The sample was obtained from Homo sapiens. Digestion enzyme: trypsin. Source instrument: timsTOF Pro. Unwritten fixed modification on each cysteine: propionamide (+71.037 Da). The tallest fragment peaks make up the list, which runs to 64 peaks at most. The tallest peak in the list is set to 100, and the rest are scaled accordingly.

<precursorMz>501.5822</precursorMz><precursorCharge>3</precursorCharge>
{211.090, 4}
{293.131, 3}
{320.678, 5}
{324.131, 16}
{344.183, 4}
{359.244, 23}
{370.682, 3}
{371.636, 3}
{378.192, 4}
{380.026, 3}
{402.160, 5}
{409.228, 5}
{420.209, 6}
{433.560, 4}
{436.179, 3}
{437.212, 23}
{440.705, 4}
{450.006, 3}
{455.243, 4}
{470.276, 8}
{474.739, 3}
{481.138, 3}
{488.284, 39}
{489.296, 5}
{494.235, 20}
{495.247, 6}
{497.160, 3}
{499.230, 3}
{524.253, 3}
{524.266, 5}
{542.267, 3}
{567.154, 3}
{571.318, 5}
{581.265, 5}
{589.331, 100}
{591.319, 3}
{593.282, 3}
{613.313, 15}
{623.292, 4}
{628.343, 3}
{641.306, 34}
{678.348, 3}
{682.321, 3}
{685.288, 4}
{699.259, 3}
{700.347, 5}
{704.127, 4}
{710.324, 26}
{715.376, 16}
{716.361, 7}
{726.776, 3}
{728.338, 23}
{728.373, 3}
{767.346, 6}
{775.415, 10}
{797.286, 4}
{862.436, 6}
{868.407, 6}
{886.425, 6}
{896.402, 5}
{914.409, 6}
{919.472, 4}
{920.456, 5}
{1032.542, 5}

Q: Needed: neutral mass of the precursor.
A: Applying (m/z − 1.00728) × 3 yields 1501.725 Da.

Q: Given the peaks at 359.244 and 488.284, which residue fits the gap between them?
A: The match is glutamate (E): gap 129.040, residue mass 129.043.

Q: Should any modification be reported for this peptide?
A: Modifications to report: none.

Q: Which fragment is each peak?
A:
  324.131 b3
  344.183 TEL internal
  359.244 y3
  437.212 b4
  455.243 HLGF internal
  470.276 y4-H2O
  488.284 y4
  494.235 b5
  499.230 b9-H2O(2+)
  571.318 y5-H2O
  589.331 y5
  613.313 a6
  623.292 b6-H2O
  641.306 b6
  700.347 a7
  710.324 b7-H2O
  716.361 y12(2+)
  728.338 b7
  775.415 y6
  862.436 y7
  886.425 a8
  896.402 b8-H2O
  914.409 b8

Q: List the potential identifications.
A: ADHLGFSWTELAR
Confidence: confident

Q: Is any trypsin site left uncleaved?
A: None present.

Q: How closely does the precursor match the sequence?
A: The expected m/z is 501.5844, making the error -4.4 ppm.

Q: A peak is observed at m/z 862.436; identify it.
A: m/z 862.436 is identified as y7, representing the last 7 residues (SWTELAR), charge 1+.